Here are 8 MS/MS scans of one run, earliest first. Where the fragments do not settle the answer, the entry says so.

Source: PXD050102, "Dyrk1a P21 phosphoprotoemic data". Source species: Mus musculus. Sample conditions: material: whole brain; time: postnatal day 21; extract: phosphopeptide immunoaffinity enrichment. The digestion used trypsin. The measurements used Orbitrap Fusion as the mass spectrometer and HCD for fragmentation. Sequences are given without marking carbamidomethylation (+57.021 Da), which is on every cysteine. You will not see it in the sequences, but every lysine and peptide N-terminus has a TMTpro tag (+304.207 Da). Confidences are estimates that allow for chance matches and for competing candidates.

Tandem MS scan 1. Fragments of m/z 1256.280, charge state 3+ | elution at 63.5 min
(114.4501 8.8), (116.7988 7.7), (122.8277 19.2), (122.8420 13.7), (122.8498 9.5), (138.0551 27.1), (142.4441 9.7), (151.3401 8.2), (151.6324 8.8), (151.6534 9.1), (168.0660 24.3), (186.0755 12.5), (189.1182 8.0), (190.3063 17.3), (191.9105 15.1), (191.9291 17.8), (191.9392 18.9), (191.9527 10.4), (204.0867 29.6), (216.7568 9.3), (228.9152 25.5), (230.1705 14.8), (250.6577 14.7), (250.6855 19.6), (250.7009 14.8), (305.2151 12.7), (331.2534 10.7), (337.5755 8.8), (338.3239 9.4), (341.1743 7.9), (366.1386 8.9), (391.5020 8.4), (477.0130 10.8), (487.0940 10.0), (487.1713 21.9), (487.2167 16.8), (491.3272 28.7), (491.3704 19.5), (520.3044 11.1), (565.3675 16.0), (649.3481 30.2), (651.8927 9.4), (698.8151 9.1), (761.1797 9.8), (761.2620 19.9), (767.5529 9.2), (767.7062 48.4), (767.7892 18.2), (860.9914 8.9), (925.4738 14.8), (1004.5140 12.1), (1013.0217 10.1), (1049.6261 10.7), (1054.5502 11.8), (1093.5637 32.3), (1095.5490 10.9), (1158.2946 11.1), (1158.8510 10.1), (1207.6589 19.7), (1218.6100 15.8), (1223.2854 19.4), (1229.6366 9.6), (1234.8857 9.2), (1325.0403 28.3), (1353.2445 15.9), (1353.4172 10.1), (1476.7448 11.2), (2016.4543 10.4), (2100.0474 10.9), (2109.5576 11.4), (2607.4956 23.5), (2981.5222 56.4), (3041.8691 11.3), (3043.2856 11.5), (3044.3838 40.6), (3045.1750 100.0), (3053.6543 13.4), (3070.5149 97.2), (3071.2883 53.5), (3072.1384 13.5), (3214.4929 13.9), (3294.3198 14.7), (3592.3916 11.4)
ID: QSEPNS[Phospho]MDKN[Deamidated]GQVVSPQSAPACAENK (unlikely) / QSEPNS[Phospho]MDKNGQVVSPQSAPACAENK via the M+1 peak (unlikely) / QSEPNSMDKNGQVVS[Phospho]PQSAPACAENK via the M+1 peak (unlikely)
Fragment matches for the first candidate: 305.2151 -> intact tag, 520.3044 -> b2, 565.3675 -> y2, 649.3481 -> b3, 925.4738 -> y5, 1093.5637 -> y7, 1476.7448 -> y11

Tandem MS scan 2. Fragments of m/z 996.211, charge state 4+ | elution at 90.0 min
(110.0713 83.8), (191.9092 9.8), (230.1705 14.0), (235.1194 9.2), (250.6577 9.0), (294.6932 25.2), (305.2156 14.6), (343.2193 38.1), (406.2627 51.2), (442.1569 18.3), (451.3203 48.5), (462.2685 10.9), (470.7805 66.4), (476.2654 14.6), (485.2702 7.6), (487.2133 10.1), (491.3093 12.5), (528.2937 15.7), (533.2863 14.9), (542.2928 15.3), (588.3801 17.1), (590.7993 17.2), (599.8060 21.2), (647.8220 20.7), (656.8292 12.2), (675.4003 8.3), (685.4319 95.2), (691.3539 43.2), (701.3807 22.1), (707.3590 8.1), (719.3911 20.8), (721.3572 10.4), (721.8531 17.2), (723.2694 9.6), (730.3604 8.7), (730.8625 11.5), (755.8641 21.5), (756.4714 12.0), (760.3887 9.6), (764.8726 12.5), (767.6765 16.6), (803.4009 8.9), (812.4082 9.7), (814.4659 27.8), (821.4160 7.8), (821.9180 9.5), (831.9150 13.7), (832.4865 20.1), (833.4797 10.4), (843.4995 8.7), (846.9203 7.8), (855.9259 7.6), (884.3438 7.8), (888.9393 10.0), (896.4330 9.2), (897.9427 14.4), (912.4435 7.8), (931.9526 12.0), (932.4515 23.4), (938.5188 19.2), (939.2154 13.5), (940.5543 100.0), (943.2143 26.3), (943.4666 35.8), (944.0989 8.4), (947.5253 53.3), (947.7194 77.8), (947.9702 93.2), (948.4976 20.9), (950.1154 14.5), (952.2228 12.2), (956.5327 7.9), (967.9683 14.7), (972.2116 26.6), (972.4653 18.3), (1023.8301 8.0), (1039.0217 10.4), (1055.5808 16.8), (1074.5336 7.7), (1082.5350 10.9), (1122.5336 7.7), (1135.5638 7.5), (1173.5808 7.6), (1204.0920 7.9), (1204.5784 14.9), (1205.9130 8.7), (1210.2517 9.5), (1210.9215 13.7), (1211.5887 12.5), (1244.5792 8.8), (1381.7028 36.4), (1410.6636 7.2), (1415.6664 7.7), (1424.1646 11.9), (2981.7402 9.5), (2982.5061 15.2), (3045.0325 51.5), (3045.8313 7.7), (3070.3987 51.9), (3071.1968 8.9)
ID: VSMSSLSSEGDYAIPPDACSLDSDYSEEPHK (unlikely) / VSMSSLSSEGDYAIPPDACSLDSDYSEPEHK (unlikely)
The order of two neighbouring residues is in doubt.
Fragment matches for the first candidate: 110.0713 -> imm H, 294.6932 -> y2(2+), 305.2156 -> intact tag, 343.2193 -> y3(2+), 451.3203 -> y1, 491.3093 -> b2, 588.3801 -> y2, 685.4319 -> y3, 755.8641 -> y10(2+), 803.4009 -> y11-H2O(2+), 812.4082 -> y11(2+), 814.4659 -> y4, 846.9203 -> y12-H2O(2+), 855.9259 -> y12(2+)

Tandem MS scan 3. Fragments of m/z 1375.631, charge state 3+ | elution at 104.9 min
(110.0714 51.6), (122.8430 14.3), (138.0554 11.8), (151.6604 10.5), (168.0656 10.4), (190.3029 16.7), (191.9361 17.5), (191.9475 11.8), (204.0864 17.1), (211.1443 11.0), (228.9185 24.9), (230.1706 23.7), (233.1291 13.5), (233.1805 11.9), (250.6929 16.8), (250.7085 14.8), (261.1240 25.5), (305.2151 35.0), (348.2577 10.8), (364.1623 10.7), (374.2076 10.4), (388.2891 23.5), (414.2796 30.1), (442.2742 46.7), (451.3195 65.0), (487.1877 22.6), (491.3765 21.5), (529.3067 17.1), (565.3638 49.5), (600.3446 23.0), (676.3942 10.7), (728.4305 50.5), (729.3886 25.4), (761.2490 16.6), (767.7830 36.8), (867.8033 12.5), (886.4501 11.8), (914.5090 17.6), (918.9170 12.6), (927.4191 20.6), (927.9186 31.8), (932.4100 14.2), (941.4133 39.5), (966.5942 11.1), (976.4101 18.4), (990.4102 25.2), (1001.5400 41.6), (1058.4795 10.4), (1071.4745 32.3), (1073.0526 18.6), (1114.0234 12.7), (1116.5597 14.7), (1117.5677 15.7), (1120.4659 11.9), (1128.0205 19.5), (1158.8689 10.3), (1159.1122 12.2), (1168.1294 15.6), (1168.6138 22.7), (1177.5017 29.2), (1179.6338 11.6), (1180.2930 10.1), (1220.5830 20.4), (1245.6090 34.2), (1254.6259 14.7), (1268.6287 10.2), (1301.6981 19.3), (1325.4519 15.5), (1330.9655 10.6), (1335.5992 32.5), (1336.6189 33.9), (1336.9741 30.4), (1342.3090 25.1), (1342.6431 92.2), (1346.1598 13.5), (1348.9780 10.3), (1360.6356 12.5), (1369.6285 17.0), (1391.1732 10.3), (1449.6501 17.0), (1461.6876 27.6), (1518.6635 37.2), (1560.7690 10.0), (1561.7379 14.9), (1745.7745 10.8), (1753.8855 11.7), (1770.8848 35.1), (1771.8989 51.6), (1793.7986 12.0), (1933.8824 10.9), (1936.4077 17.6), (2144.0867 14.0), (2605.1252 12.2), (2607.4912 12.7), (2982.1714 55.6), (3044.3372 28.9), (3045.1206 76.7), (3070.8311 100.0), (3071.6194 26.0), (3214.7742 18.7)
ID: HSAESSTSEDNS[Phospho]PEHPYLPLVTDEDSWYNK via the M+2 peak (confident)
Backbone bonds with an ion: 20 of 29
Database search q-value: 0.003
Organism: Mus musculus
Fragment matches: 110.0714 -> imm H, 211.1443 -> int(LP), 233.1291 -> int(PY-CO), 261.1240 -> int(PY), 305.2151 -> intact tag, 364.1623 -> int(PEH), 374.2076 -> int(PYL), 414.2796 -> a1, 442.2742 -> b1, 451.3195 -> y1, 529.3067 -> b2, 565.3638 -> y2, 600.3446 -> b3, 728.4305 -> y3, 729.3886 -> b4, 914.5090 -> y4, 941.4133 -> b15-H3PO4(2+), 990.4102 -> b15(2+), 1001.5400 -> y5, 1071.4745 -> b17-H3PO4(2+), 1116.5597 -> y6, 1117.5677 -> y6 isotope, 1120.4659 -> b17(2+), 1128.0205 -> b18-H3PO4(2+), 1220.5830 -> b9, 1245.6090 -> y7, 1335.5992 -> b10, 1342.3090 -> precursor-H3PO4(3+), 1342.6431 -> y8-H2O, 1360.6356 -> y8, 1449.6501 -> b11, 1461.6876 -> y9, 1518.6635 -> b12-H3PO4, 1560.7690 -> y10, 1561.7379 -> y24-H3PO4(2+), 1753.8855 -> y12-NH3, 1770.8848 -> y12, 1771.8989 -> y12 isotope, 2144.0867 -> y15

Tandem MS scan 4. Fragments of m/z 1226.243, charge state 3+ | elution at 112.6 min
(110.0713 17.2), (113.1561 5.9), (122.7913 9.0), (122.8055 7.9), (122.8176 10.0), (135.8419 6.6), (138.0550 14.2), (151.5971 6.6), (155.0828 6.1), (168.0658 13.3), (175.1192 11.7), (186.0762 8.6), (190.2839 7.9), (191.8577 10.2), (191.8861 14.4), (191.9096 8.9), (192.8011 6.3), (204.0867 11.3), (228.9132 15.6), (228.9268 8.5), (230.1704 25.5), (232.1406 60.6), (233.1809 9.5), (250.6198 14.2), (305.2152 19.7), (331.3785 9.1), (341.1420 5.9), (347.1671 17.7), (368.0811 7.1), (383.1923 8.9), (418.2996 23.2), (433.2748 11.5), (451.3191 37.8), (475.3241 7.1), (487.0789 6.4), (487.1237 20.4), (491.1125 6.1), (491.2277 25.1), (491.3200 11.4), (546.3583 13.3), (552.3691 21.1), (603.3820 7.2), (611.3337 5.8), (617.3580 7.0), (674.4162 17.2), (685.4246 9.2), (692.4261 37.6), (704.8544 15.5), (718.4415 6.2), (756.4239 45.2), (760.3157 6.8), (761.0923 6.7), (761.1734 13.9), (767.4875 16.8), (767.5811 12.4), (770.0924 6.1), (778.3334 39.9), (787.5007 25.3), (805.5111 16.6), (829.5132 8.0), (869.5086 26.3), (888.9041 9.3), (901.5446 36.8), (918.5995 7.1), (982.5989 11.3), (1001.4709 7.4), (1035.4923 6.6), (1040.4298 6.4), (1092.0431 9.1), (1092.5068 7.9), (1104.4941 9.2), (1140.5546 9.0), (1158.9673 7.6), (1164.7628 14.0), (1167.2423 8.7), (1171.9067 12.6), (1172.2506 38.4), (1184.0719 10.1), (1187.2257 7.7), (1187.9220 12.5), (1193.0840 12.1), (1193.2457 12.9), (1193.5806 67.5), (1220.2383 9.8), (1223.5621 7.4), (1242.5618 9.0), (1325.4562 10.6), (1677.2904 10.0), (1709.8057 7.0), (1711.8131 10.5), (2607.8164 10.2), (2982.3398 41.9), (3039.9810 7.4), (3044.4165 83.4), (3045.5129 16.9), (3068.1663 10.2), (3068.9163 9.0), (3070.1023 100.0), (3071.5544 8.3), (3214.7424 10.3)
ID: LGAGALNPGS[Phospho]YASLEDTSDKM[Oxidation]DGTASDDGR via the M+1 peak (possible) / LGAGALNPGSYAS[Phospho]LEDTSDKM[Oxidation]DGTASDDGR via the M+1 peak (unlikely) / LGAGALNPGSYASLEDTS[Phospho]DKM[Oxidation]DGTASDDGR via the M+1 peak (unlikely) / LGAGALNPGSY[Phospho]ASLEDTSDKM[Oxidation]DGTASDDGR via the M+1 peak (unlikely)
Same sequence; the site is what is uncertain.
Organism: Mus musculus
Fragment matches for the first candidate: 175.1192 -> y1, 232.1406 -> y2, 305.2152 -> intact tag, 347.1671 -> y3, 418.2996 -> b1, 475.3241 -> b2, 546.3583 -> b3, 603.3820 -> b4, 674.4162 -> b5, 760.3157 -> y8-H2O, 778.3334 -> y8, 787.5007 -> b6, 901.5446 -> b7, 1193.2457 -> precursor-H3PO4(3+), 1193.5806 -> precursor-H3PO4(3+) isotope, 1220.2383 -> precursor-NH3(3+), 1711.8131 -> y14-CH4SO

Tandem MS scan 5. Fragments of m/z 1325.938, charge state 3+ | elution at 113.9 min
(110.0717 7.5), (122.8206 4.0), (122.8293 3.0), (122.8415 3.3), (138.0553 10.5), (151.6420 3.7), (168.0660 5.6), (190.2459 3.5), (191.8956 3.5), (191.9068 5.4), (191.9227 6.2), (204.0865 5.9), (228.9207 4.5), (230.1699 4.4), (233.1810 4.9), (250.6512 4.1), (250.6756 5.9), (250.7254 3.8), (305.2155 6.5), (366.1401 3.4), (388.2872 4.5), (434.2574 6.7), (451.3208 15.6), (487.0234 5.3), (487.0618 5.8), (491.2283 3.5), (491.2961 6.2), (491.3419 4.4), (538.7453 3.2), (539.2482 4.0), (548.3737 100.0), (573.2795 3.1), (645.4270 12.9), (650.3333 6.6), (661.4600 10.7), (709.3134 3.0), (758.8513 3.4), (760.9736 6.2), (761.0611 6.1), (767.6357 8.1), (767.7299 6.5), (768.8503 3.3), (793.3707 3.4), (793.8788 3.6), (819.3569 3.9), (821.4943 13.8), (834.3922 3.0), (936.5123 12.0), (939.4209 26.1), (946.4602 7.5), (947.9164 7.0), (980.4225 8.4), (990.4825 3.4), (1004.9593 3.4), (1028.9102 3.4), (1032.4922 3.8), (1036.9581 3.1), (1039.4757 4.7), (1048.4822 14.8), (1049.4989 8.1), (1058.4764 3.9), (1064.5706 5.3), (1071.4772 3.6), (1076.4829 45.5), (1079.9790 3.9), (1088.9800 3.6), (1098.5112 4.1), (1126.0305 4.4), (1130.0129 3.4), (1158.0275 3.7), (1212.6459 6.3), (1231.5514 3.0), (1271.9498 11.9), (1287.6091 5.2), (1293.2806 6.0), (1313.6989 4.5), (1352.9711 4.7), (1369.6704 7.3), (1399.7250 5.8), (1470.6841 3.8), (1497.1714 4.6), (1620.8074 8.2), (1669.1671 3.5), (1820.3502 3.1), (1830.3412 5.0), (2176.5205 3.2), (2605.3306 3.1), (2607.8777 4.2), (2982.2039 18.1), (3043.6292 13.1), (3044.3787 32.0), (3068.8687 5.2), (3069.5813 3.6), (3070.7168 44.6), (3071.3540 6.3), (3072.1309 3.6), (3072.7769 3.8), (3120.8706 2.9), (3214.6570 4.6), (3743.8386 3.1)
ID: ESESSDHPPM[Oxidation]VS[Phospho]EEDISVGYSTFQDCLPK via the M+1 peak (probable) / ESESSDHPPM[Oxidation]VSEEDIS[Phospho]VGYSTFQDCLPK via the M+1 peak (unlikely)
Same sequence; the site is what is uncertain.
Backbone bonds with an ion: 14 of 28
Organism: Mus musculus
Fragment matches for the first candidate: 110.0717 -> imm H, 305.2155 -> intact tag, 434.2574 -> b1, 451.3208 -> y1, 538.7453 -> b7(2+), 539.2482 -> b7(2+) isotope, 548.3737 -> y2, 650.3333 -> b3, 661.4600 -> y3, 709.3134 -> b10(2+), 758.8513 -> b11(2+), 821.4943 -> y4, 936.5123 -> y5, 939.4209 -> b6, 1028.9102 -> b15(2+), 1048.4822 -> a7, 1058.4764 -> b7-H2O, 1064.5706 -> y6, 1076.4829 -> b7, 1079.9790 -> b17-H3PO4(2+), 1158.0275 -> b19-H3PO4(2+), 1399.7250 -> y9

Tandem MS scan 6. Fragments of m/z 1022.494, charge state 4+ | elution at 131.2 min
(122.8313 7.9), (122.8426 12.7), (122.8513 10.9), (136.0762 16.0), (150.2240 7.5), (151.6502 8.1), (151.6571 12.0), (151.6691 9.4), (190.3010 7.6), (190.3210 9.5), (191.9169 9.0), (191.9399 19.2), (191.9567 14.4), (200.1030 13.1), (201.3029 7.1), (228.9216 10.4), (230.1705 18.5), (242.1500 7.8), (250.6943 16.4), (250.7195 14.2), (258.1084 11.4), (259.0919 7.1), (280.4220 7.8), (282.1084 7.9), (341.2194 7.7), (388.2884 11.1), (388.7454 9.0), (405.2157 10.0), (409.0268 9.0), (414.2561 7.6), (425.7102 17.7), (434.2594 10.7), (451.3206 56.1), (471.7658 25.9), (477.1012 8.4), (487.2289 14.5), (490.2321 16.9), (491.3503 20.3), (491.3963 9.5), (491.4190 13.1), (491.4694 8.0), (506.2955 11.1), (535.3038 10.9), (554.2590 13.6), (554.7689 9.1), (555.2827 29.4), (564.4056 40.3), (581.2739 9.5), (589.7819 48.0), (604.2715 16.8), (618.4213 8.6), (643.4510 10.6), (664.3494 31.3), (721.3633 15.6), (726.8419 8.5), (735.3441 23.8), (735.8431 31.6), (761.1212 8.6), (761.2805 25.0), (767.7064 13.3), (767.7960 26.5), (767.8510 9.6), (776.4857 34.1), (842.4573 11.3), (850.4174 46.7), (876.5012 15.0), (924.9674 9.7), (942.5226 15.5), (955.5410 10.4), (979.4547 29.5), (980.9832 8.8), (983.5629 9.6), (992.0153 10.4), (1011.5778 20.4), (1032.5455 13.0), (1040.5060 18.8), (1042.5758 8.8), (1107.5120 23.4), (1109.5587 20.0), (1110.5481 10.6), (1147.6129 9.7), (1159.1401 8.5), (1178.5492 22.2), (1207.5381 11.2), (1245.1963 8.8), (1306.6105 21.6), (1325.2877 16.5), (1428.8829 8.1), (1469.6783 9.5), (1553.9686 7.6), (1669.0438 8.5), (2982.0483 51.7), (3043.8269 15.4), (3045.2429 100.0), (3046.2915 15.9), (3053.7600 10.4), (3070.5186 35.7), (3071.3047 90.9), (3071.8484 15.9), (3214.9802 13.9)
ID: ETEGEEQAQYLQVTS[Phospho]CPKIPS[Phospho]S[Phospho]PDLK (possible) / ETEGEEQAQYLQVT[Phospho]SCPKIPS[Phospho]S[Phospho]PDLK (unlikely)
Same sequence; the site is what is uncertain.
Organism: Mus musculus
Fragment matches for the first candidate: 136.0762 -> imm Y, 341.2194 -> int(LQV), 388.7454 -> y4(2+), 405.2157 -> int(QYL), 434.2594 -> b1, 451.3206 -> y1, 535.3038 -> b2, 555.2827 -> y7-H3PO4(2+), 564.4056 -> y2, 604.2715 -> y7(2+), 643.4510 -> int(PKI), 664.3494 -> b3, 721.3633 -> b4, 776.4857 -> y4, 850.4174 -> b5, 876.5012 -> y10-H3PO4(2+), 979.4547 -> b6, 1107.5120 -> b7, 1109.5587 -> y7-H3PO4, 1178.5492 -> b8, 1207.5381 -> y7, 1306.6105 -> b9, 1469.6783 -> b10

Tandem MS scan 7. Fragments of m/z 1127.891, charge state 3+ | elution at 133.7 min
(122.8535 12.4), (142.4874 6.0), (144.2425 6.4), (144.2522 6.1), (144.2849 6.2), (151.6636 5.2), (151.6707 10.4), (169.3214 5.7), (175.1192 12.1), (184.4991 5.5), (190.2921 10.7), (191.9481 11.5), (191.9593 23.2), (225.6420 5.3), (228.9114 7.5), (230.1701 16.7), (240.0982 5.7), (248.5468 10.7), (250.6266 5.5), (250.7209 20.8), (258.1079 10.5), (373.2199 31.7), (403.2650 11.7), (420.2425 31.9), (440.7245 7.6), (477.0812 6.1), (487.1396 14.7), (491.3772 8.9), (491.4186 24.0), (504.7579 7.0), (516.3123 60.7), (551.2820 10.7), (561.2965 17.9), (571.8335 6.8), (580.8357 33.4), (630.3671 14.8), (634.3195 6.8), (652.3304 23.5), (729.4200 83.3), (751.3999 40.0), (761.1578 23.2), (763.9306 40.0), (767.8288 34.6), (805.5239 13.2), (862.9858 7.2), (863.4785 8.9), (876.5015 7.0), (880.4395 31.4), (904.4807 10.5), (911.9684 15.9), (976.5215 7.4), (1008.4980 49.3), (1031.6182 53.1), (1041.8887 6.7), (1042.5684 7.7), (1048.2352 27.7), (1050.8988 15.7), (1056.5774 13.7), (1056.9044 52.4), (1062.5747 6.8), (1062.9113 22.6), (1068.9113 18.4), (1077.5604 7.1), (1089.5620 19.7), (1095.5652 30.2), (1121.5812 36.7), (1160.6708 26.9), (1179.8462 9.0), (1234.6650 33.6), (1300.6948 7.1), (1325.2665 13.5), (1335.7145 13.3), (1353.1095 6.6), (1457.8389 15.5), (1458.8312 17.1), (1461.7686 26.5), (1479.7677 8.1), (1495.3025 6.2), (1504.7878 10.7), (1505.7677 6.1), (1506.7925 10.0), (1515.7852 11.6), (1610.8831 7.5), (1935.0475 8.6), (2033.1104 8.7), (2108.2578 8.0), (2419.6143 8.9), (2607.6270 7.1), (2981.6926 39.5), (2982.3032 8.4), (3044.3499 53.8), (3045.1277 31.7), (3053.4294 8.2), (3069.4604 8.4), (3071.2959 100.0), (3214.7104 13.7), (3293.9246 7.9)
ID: N[Deamidated]MT[Phospho]VEQLLTGSPT[Phospho]SPTVEPEKPTR (likely)
Fragment matches: 175.1192 -> y1, 373.2199 -> y3, 403.2650 -> y4(2+), 420.2425 -> b1, 516.3123 -> y6(2+), 551.2820 -> b2, 571.8335 -> y7-H2O(2+), 580.8357 -> y7(2+), 630.3671 -> y8(2+), 634.3195 -> b3-H3PO4, 729.4200 -> y10(2+), 763.9306 -> y11-H2O(2+), 805.5239 -> y4, 862.9858 -> y13-H3PO4(2+), 911.9684 -> y13(2+), 1031.6182 -> y6, 1160.6708 -> y7, 1457.8389 -> y10, 1458.8312 -> y10 isotope, 1461.7686 -> b11-H3PO4

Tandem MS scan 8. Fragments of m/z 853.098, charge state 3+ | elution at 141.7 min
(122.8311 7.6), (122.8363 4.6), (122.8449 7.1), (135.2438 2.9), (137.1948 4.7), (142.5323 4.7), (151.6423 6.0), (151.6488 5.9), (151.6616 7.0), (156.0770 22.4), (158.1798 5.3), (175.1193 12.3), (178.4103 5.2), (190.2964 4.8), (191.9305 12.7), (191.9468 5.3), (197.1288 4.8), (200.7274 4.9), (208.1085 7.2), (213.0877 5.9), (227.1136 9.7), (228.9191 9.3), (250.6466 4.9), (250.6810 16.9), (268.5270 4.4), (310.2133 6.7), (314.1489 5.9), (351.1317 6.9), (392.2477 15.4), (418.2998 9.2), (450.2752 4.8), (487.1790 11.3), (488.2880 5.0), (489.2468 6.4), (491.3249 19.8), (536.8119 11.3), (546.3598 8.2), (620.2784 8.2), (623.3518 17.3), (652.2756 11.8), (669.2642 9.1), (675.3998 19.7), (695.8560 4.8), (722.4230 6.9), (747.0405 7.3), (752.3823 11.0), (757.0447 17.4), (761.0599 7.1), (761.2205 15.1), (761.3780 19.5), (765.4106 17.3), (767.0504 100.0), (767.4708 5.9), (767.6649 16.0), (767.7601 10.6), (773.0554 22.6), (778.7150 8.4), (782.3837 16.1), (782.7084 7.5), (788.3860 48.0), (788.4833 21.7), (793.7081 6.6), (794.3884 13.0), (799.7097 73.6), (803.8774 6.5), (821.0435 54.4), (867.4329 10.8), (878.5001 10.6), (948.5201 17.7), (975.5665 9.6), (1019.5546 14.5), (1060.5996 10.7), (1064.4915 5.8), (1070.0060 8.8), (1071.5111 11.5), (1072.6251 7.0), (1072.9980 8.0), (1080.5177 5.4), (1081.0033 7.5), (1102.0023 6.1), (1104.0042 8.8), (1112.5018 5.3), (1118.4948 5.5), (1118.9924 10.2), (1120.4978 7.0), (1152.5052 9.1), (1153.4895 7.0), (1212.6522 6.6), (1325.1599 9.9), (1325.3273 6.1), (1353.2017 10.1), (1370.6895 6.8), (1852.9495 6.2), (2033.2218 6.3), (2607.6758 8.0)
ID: LQELCAPDSS[Phospho]PPGVVPVLSAH (likely) / LQELCAPDS[Phospho]SPPGVVPVLSAH (unlikely)
Same sequence; the site is what is uncertain.
Organism: Mus musculus
Fragment matches for the first candidate: 156.0770 -> y1, 227.1136 -> y2, 314.1489 -> y3, 418.2998 -> b1, 488.2880 -> y10(2+), 536.8119 -> y11(2+), 546.3598 -> b2, 623.3518 -> y6, 675.3998 -> b3, 722.4230 -> y7, 788.4833 -> b4, 878.5001 -> y9, 948.5201 -> b5, 975.5665 -> y10, 1019.5546 -> b6, 1072.6251 -> y11